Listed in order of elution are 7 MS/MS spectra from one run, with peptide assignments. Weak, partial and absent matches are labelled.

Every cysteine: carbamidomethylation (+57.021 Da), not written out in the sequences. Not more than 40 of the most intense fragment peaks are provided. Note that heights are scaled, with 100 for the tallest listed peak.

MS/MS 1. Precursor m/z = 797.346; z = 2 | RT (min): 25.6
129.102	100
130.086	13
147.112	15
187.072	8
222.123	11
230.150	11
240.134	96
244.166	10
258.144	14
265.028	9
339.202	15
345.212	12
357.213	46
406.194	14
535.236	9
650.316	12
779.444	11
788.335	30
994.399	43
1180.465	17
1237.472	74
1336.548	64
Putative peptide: EKVGGEGGSEEEGSDK
Confidence: probable, 90%
Modifications: none
Identified fragments: 147.112 (y1) | 406.194 (y4) | 535.236 (y5) | 994.399 (y10) | 1180.465 (y12) | 1237.472 (y13) | 1336.548 (y14) | 258.144 (b2) | 357.213 (b3) | 129.102 (y1-18) | 130.086 (y1-17) | 240.134 (b2-18) | 339.202 (b3-18) | 230.150 (a2) | 788.335 (precursor-18^2) | 187.072 (int GE)

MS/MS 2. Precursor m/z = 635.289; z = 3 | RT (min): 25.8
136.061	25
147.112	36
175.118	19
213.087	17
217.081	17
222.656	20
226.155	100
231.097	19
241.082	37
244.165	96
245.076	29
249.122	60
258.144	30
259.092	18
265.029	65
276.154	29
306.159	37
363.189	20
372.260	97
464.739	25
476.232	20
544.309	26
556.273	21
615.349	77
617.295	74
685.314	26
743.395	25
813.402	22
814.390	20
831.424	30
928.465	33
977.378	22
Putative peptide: EEEEQKESGDGAAGDPKK
Confidence: probable, 90%
Modifications: none; Species: Macaca mulatta
Identified fragments: 147.112 (y1) | 372.260 (y3) | 544.309 (y5) | 615.349 (y6) | 259.092 (b2) | 241.082 (b2-18) | 231.097 (a2)

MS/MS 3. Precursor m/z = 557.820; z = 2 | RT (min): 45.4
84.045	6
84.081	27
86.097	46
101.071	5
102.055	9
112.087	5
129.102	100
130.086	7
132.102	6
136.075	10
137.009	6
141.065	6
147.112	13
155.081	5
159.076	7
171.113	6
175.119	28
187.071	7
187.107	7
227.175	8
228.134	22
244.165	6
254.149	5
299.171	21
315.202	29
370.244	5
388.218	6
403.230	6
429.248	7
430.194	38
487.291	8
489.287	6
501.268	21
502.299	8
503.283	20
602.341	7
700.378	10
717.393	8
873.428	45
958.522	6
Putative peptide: INAVVETGRR
Confidence: probable, 90%
Modifications: none
Identified fragments: 175.119 (y1) | 489.287 (y4) | 717.393 (y6) | 228.134 (b2) | 299.171 (b3) | 700.378 (y6-17) | 84.045 (imm(E-18)) | 86.097 (imm(L/I)) | 102.055 (imm(E)) | 112.087 (imm(R-17))

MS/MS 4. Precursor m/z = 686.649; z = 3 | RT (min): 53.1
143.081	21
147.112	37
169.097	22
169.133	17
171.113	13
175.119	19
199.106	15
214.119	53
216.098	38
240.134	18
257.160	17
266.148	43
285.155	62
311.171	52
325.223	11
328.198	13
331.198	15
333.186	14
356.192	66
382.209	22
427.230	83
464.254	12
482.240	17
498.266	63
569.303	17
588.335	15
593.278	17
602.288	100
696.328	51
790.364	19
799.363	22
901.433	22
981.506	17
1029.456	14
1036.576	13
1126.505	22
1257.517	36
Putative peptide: AAAAAAAAPPAPTEGAS(ph)PGDSAR
Confidence: secure, 98%
Modifications: phosphorylation on S17; Species: Macaca mulatta
Identified fragments: 175.119 (y1) | 333.186 (y3) | 602.288 (y6) | 143.081 (b2) | 214.119 (b3) | 285.155 (b4) | 356.192 (b5) | 427.230 (b6) | 498.266 (b7) | 569.303 (b8) | 216.098 (y4-17^2) | 799.363 (y9-98) | 1029.456 (y11-98) | 1126.505 (y12-98) | 696.328 (y15-98^2) | 257.160 (a4) | 328.198 (a5) | 169.097 (int AP) | 171.113 (int PT-28) | 199.106 (int PT) | 240.134 (int AAP) | 266.148 (int APP) | 311.171 (int AAAP)

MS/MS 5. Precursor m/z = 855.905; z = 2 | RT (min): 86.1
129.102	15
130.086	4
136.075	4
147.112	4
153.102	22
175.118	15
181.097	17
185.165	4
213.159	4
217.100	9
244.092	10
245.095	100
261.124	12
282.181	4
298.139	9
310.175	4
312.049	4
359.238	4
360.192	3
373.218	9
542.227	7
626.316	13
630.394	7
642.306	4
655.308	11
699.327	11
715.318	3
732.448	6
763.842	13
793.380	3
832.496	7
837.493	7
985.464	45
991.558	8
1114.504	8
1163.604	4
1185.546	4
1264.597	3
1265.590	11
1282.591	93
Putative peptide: LAPM(ox)PAEPFDNTTYK
Confidence: secure, 99%
Modifications: oxidation on M4; Species: Macaca mulatta
Identified fragments: 147.112 (y1) | 310.175 (y2) | 626.316 (y5) | 985.464 (y8) | 1114.504 (y9) | 1185.546 (y10) | 1282.591 (y11) | 715.318 (y12^2) | 763.842 (y13^2) | 282.181 (b3) | 129.102 (y1-18) | 130.086 (y1-17) | 217.100 (int PM(ox)-28) | 245.095 (int PM(ox)) | 298.139 (int PAE) | 542.227 (int PM(ox)PAE) | 136.075 (imm(Y))

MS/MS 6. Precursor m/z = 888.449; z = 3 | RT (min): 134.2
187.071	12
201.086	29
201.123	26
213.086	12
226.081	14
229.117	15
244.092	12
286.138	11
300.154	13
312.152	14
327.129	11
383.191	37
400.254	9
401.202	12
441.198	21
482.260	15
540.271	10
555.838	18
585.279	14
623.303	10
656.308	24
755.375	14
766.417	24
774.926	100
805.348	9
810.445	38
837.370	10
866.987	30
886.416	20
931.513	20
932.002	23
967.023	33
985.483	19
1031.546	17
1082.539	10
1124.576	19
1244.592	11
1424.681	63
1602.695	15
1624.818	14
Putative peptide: AEVTVPDVEVSLPSMEVDHQTPGVK
Confidence: probable, 90%
Alternatives: DLGEGEEAELAPPEDLLGRPQALSR selected as M+1 (outside chance, 5%)
Modifications: none; Species: Macaca mulatta
Identified fragments, taking the likeliest candidate: 400.254 (y4) | 766.417 (y7) | 1424.681 (y13) | 1082.539 (y20^2) | 201.086 (b2) | 300.154 (b3) | 401.202 (b4) | 383.191 (b4-18) | 482.260 (b5-18) | 312.152 (int VPD) | 441.198 (int PDVE)
Likely interfering peptide: ENQPDNFFAGGEDCVVMVAHESGR (3+), giving 244.092 (b2) | 656.308 (y6) | 755.375 (y7) | 886.416 (y8) | 985.483 (y9) | 1244.592 (y11) | 1602.695 (y15)

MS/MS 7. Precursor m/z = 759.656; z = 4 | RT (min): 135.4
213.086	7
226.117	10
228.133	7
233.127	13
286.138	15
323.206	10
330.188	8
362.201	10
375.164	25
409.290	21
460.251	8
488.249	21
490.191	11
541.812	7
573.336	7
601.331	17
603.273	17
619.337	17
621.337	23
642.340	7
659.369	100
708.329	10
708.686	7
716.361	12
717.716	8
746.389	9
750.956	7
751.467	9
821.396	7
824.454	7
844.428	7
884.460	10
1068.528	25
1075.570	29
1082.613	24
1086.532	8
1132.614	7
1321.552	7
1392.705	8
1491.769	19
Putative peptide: GLDPYNILPPKGASGTKEDPNLVPSITNK
Confidence: uncertain, 60%
Identified fragments: 362.201 (y3) | 659.369 (y6) | 330.188 (y6^2) | 1082.613 (y10) | 541.812 (y10^2) | 1075.570 (y21^2) | 286.138 (b3) | 642.340 (y6-17) | 323.206 (int PPK) | 375.164 (int PYN) | 488.249 (int PYNI) | 490.191 (int DPYN) | 601.331 (int PYNIL)

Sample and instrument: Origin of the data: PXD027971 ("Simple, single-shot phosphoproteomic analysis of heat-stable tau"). Species listed for the study: Macaca mulatta and Rattus norvegicus. The sample: material: dorsolateral prefrontal cortex; time: 25.3 years of age; age group: aged; extract: heat-stable fraction, total lysate (unenriched). The protease used was trypsin. Note that the instrument was Q Exactive.